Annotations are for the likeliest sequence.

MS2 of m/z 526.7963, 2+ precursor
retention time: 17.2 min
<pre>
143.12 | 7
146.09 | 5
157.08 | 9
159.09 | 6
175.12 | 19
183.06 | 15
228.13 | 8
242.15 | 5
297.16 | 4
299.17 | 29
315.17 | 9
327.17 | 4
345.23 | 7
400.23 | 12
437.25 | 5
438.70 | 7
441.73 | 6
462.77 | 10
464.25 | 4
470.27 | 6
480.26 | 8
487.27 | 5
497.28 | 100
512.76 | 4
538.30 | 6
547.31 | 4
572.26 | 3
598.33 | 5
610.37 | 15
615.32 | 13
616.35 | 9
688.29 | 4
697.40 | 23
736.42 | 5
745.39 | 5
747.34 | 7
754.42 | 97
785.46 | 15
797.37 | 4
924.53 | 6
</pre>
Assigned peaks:
y4	497.28
y7	754.42
b3	299.17
y6	697.40
y1	175.12
y5	610.37
y3	400.23
y4-NH3	480.26
b6-H2O	538.30
y7-H2O	736.42
Best candidate: (ac)-GAKGSLPPQR
Estimated probability: 0.90
Next best: GAK(ac)GSLPPQR - 0.10
The site of the modification is ambiguous.
Mods: acetylation on the N-terminus | Molecular formula: C45H77N15O14 | Precursor mass error: +0.6 ppm | Organism: Homo sapiens | Measured neutral mass: 1051.578 Da | Order not fixed by the main ion series: G1-K3, P8-Q9

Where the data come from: Species: Homo sapiens. Conditions of this sample: run type: fraction series; strain: Jurkat; material: cell lysate; extract: ubiquitinated peptides (COFRADIC enrichment); method: Q Exactive. The peptides result from digestion with trypsin. Precursor fragmentation: HCD.